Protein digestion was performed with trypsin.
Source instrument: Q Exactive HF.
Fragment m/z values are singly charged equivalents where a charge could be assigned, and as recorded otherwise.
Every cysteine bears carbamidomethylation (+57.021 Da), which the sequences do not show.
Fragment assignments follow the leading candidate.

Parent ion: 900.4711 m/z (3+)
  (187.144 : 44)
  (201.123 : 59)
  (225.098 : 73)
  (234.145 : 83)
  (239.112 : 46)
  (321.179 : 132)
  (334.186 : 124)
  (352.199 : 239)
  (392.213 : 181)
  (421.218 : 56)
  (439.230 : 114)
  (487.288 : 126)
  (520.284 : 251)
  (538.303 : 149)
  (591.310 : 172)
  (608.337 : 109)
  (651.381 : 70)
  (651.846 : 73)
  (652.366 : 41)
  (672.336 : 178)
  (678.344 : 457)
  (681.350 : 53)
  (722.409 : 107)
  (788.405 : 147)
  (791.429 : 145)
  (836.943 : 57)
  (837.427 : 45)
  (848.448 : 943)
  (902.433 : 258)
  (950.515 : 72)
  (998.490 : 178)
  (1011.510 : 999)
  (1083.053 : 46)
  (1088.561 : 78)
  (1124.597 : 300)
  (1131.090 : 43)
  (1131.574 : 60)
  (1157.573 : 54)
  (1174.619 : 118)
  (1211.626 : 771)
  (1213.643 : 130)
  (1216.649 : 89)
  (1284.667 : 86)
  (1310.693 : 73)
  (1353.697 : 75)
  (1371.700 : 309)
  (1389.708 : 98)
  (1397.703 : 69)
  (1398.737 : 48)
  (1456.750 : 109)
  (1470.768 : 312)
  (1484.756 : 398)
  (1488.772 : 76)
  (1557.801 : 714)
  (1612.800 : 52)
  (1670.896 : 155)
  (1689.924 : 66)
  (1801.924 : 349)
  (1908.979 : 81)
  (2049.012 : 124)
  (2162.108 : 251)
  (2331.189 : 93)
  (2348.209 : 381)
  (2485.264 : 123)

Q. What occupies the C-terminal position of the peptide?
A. K = lysine.

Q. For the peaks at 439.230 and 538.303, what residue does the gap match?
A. The residue matching the gap of 99.073 is valine (V), residue mass 99.068.

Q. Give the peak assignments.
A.
- 187.144: a2
- 201.123: int. SL
- 225.098: int. HS
- 234.145: y2
- 239.112: int. TH
- 321.179: y3
- 334.186: b3-H2O
- 352.199: b3
- 392.213: y4
- 421.218: b4-H2O
- 439.230: b4
- 520.284: b5-H2O
- 538.303: b5
- 591.310: y6
- 608.337: b11²⁺
- 651.381: b6
- 651.846: b12²⁺
- 678.344: y7
- 722.409: b7
- 788.405: b15²⁺
- 791.429: y8
- 848.448: y9
- 950.515: b9
- 1011.510: y10
- 1124.597: y11
- 1131.090: y22²⁺
- 1174.619: y23²⁺
- 1211.626: y12
- 1284.667: b12-H2O
- 1310.693: y13
- 1371.700: b13-H2O
- 1389.708: b13
- 1397.703: y14
- 1470.768: b14-H2O
- 1484.756: y15
- 1488.772: b14
- 1557.801: b15-H2O
- 1612.800: y16
- 1670.896: b16-H2O
- 1908.979: b18
- 2049.012: y20
- 2162.108: y21
- 2331.189: y23-NH3
- 2348.209: y23
- 2485.264: y24

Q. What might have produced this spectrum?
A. ITHSVLAIDHQSSVSLYGLSAQASSK (near certain, 99%)

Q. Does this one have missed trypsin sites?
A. Missed sites: 0.